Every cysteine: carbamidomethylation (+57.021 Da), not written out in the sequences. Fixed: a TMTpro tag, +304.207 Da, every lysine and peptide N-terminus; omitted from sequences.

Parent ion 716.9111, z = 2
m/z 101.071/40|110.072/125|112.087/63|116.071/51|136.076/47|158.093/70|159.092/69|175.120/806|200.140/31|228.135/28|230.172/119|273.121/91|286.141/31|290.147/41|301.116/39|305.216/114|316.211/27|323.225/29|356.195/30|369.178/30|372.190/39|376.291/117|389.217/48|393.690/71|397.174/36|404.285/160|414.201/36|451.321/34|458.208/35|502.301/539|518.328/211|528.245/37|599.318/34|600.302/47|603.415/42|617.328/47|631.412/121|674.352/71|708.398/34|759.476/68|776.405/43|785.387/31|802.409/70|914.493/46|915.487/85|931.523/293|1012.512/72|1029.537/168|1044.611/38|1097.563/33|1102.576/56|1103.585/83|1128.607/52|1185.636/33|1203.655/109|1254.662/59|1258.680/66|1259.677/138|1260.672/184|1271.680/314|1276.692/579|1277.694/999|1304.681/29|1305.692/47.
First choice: VNLQGDIVDR
How sure: almost certain, 99%
Modified residues: only the fixed ones; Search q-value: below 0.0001; Species: Mus musculus
Fragment assignments:
y_1: 175.120
y_4: 502.301
b_6: 931.523
b_2: 518.328
y_9: 1029.537
b_1: 404.285
b_3: 631.412
a_1: 376.291
tag ion: 305.216
y_2-17: 273.121
y_8: 915.487
y_9-17: 1012.512
y_6: 674.352
y_7: 802.409
y_1-17: 158.093
b_4: 759.476
immonium R-17: 112.087
y_3: 389.217
y_5-17: 600.302
y_5: 617.328
b_6-17: 914.493
a_3: 603.415
y_2: 290.147
immonium Q: 101.071
int. QGD: 301.116
y_3-17: 372.190
b_7: 1044.611
int. LQGD: 414.201
p-17^2: 708.398
y_5-18: 599.318
y_7-17: 785.387
int. NL-28: 200.140
int. GDI: 286.141
int. NLQ: 356.195
int. NL: 228.135

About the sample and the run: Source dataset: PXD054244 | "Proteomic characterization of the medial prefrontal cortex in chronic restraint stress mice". Organism: Mus musculus. Sample details: material: medial prefrontal cortex. Protein digestion was performed with trypsin. Analysis was carried out on Orbitrap Fusion Lumos.